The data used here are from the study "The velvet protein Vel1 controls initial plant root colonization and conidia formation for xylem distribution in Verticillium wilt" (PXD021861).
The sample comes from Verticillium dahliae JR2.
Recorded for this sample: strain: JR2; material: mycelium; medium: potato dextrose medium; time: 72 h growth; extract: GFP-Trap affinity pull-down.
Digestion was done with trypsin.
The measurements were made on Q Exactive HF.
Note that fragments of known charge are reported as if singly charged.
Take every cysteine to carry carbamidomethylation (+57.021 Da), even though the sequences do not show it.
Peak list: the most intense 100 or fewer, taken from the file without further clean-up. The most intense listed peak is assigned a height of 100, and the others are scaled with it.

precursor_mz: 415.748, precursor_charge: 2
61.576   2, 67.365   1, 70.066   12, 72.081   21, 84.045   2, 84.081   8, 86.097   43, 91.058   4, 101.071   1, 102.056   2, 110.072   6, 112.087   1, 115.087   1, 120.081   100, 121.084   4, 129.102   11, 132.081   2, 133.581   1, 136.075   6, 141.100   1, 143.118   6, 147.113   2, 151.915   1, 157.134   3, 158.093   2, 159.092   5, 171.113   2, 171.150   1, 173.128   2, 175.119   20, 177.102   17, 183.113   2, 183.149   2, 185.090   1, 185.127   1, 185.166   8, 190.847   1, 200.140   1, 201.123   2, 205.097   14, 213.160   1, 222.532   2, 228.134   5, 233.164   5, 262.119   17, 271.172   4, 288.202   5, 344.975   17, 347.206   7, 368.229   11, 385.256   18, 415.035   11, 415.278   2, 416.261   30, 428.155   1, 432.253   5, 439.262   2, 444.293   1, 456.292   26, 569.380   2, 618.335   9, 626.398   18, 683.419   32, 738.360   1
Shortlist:
  FGGLAPIR	firm
Intensity explained: 65%
Observed mass: 829.481 Da
Order not shown by the fragments: none
Peak identities:
- y1, 175.12
- y2, 288.20
- y3, 385.26
- y4, 456.29
- y5, 569.38
- y6, 626.40
- y7, 683.42
- b2, 205.10
- b3, 262.12
- y1-NH3, 158.09
- y3-NH3, 368.23
- y4-NH3, 439.26
- a2, 177.10
- int. GL-CO, 143.12
- int. LA-CO, 157.13
- int. GL, 171.11
- int. LA, 185.13
- int. GGL, 228.13
- imm P, 70.07
- imm L/I, 86.10
- imm R-NH3, 112.09
- imm F, 120.08
- imm F iso1, 121.08